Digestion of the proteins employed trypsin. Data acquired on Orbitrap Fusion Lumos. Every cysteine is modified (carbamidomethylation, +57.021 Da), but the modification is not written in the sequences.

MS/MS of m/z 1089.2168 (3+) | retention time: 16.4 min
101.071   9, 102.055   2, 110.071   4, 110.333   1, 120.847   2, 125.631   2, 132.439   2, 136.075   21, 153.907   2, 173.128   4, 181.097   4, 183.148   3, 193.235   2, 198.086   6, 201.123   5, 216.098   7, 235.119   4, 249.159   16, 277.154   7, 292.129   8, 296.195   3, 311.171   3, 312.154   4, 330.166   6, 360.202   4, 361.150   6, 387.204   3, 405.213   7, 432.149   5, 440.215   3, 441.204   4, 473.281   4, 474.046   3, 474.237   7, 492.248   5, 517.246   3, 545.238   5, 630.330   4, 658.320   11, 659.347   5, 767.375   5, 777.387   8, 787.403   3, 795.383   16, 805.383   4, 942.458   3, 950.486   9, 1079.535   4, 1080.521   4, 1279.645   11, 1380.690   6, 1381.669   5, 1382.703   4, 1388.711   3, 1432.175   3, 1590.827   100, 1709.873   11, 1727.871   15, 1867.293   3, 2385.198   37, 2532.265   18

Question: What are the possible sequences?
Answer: LYQSLEFPSSCLLHPITSIEYQWIQGR
Est. probability: 99%
Other candidates: n/a

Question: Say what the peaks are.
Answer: {"360.202": "y3", "473.281": "y4", "950.486": "y7", "1079.535": "y8", "1279.645": "y10", "1380.690": "y11", "1590.827": "y13", "1727.871": "y14", "2385.198": "y20", "2532.265": "y21", "277.154": "b2", "405.213": "b3", "492.248": "b4", "787.403": "y13-NH3^2", "1709.873": "y14-H2O", "387.204": "b3-H2O", "474.237": "b4-H2O", "249.159": "a2", "173.128": "internal-SL-CO", "198.086": "internal-QS-H2O", "201.123": "internal-SL", "216.098": "internal-QS", "235.119": "internal-HP", "292.129": "internal-YQ", "312.154": "internal-SLE-H2O", "330.166": "internal-SLE", "545.238": "internal-PSSCL", "658.320": "internal-PSSCLL", "101.071": "immonium Q", "102.055": "immonium E", "110.071": "immonium H", "136.075": "immonium Y"}

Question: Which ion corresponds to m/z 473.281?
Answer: The ion at m/z 473.281 is y4, corresponding to the last 4 residues (IQGR), charge 1+.

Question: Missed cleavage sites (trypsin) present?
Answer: No missed cleavages.

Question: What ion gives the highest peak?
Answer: The ion y13 gives the peak at m/z 1590.827; it corresponds to the last 13 residues (PITSIEYQWIQGR), charge 1+.

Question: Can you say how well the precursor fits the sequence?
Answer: From the calculated m/z, 1089.2165, an error of +0.2 ppm follows.